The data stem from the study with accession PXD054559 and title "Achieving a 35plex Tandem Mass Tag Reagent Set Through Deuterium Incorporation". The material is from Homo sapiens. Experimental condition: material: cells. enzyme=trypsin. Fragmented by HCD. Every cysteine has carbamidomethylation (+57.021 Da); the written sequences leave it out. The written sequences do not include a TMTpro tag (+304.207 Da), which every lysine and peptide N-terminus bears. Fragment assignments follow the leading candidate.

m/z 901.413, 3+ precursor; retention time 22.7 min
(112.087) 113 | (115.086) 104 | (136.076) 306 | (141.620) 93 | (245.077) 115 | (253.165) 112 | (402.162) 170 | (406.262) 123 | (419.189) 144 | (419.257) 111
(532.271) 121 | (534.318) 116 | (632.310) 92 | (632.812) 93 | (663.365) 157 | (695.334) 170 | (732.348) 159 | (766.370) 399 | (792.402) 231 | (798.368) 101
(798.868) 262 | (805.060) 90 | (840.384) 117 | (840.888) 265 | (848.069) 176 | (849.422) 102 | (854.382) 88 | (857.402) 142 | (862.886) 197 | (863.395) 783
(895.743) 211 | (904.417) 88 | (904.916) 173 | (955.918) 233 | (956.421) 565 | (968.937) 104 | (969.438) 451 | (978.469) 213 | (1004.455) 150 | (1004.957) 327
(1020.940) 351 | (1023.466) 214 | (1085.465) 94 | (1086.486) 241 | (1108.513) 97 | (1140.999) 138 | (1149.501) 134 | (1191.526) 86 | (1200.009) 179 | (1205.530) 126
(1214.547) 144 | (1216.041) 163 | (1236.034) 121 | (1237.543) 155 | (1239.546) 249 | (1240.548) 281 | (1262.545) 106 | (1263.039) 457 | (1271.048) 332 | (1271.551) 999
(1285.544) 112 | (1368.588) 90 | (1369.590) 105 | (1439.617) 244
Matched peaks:
419.189: y3
532.271: y4
695.334: y5
766.370: y6
1023.466: y8
1239.546: y10
1368.588: y11
1439.617: y12
798.368: y13++
862.886: y14++
955.918: y16++
406.262: b1
534.318: b2
663.365: b3
792.402: b4
849.422: b5
978.469: b6
632.310: b8++
732.348: b10++
840.384: b12++
904.417: b13++
968.937: b14++
1004.455: b15++
245.077: y2-H2O
402.162: y3-NH3
854.382: y14-NH3++
895.743: precursor-NH3+++
112.087: immonium R-NH3
136.076: immonium Y
632.812: b8++ 13C
904.916: b13++ 13C
1004.957: b15++ 13C
1240.548: y10 13C
1369.590: y11 13C
Peptide: TQEEGEERAESEQEAYLRED [near certain, 99%]
Formula: C104[13C]7H173N29[15N]2O47; Theoretical neutral mass: 2701.2276 Da; Intensity explained: 45%; Cleavages seen: 16 of 19; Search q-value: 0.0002; Protein match: Diablo IAP-binding mitochondrial protein (DIABLO, Q9NR28); Order taken from the database: S11-E12, R18-D20